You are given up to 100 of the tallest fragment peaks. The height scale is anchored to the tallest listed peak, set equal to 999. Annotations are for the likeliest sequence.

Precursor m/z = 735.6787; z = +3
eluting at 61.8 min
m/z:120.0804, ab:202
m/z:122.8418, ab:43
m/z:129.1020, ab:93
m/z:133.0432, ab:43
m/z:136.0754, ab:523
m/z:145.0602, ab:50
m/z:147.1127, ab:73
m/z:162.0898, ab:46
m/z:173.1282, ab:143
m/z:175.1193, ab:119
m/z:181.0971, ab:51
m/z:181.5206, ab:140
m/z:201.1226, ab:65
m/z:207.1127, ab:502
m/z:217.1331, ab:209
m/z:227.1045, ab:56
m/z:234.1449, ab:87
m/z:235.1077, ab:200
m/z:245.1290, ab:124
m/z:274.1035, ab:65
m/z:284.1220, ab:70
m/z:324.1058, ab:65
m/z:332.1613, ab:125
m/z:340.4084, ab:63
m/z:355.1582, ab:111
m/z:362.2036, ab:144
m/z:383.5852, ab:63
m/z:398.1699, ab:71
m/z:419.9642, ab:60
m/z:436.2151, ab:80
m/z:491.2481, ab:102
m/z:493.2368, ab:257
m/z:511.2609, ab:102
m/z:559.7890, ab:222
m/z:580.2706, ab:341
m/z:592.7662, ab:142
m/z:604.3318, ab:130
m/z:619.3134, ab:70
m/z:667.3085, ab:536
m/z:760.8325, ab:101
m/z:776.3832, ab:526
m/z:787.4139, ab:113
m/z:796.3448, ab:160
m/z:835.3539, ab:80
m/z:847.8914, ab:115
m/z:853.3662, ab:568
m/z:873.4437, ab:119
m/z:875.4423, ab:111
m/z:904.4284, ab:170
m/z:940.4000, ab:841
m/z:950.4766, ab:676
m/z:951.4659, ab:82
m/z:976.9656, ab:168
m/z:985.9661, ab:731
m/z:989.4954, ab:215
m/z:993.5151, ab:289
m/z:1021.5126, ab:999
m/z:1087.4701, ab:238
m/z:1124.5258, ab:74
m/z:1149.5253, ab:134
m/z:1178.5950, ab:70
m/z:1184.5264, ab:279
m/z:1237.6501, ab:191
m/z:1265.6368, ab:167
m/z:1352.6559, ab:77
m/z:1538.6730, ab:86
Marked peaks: b9+ at 1021.5126 | y10+ at 940.4000 | y19++ at 985.9661 | b8+ at 950.4766 | y9+ at 853.3662 | y7+ at 667.3085 | immonium Y at 136.0754 | a2+ at 207.1127 | y6+ at 580.2706 | a9+ at 993.5151 | y12+ at 1184.5264 | y5+ at 493.2368 | y11+ at 1087.4701 | b10++ at 559.7890 | immonium F at 120.0804 | b2+ at 235.1077 | y18++ at 904.4284 | y19-H2O++ at 976.9656 | b11+ at 1265.6368 | y8+ at 796.3448 | y12++ at 592.7662 | y3-NH3+ at 332.1613 | y2-NH3+ at 245.1290 | y1+ at 175.1193 | y17++ at 847.8914 | b4+ at 511.2609 | y16-H2O++ at 760.8325 | y16+ at 1538.6730 | y4+ at 436.2151 | y9-H2O+ at 835.3539 | b12+ at 1352.6559 | b3+ at 398.1699 | SGE internal at 274.1035 | SG internal at 145.0602
Peptide candidates:
* SFYLRPGEAPFSGESSGSSSR [99%]
Modifications: none
Theoretical neutral mass: 2204.0134 Da
Precursor error: +0.4 ppm
Share of listed intensity explained: 73%
Bond coverage: 15 of 20
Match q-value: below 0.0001
Taxon: Toxoplasma gondii

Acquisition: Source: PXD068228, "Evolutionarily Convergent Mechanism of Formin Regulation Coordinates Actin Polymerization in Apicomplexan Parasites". Sample: Toxoplasma gondii ME49. Experimental condition: strain: ME49; extract: in-gel tryptic digest. Cleaved with trypsin. The instrument used was Orbitrap Eclipse.